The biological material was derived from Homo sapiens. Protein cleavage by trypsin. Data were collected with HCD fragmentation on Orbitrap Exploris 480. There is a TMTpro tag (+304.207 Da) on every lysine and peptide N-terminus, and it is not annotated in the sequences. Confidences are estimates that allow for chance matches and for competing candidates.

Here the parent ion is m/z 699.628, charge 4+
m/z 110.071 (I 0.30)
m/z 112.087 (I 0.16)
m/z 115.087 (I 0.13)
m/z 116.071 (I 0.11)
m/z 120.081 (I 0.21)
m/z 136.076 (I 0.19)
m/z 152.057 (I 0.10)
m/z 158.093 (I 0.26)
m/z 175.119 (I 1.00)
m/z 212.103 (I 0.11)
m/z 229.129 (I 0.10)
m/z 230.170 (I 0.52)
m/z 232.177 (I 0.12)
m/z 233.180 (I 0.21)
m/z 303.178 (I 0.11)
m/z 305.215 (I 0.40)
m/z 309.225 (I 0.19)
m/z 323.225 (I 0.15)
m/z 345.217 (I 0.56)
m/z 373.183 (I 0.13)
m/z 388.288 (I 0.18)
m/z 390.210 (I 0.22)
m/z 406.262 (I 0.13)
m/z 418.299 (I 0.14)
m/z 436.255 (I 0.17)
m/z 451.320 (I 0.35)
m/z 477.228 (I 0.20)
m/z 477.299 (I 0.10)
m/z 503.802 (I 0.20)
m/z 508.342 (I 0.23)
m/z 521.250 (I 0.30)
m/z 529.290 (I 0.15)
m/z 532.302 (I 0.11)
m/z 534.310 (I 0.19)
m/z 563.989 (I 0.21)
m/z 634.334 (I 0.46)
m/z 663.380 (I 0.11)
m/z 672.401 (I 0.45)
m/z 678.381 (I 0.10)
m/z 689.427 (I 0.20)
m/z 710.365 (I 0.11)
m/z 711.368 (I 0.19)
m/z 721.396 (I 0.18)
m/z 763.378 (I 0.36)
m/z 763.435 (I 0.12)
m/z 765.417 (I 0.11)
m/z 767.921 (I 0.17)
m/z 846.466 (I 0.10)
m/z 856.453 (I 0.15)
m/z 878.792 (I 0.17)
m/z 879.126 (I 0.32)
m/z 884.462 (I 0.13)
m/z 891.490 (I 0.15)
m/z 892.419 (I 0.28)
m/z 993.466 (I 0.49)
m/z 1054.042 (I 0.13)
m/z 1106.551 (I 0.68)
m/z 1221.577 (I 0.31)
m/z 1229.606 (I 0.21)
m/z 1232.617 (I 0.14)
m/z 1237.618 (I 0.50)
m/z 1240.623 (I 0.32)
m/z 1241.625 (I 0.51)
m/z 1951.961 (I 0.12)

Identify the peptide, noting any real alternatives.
{"IRDPNQGGKDITEEIMSGAR": "99%"}

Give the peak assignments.
112.087 (Imm-R-NH3), 158.093 (y(1)-NH3), 175.119 (y(1)), 212.103 (int. PN), 229.129 (y(2)-NH3), 303.178 (y(3)), 305.215 (intact tag), 345.217 (b(3)++), 373.183 (y(4)-NH3), 390.210 (y(4)), 418.299 (b(1)), 521.250 (y(5)), 563.989 (b(10)+++), 634.334 (y(6)), 672.401 (b(3)-NH3), 678.381 (b(13)+++), 689.427 (b(3)), 721.396 (b(14)+++), 763.378 (y(7)), 884.462 (y(14)++), 892.419 (y(8)), 993.466 (y(9)), 1054.042 (y(17)++), 1106.551 (y(10)), 1221.577 (y(11))

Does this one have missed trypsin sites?
2, located after R2 and K9.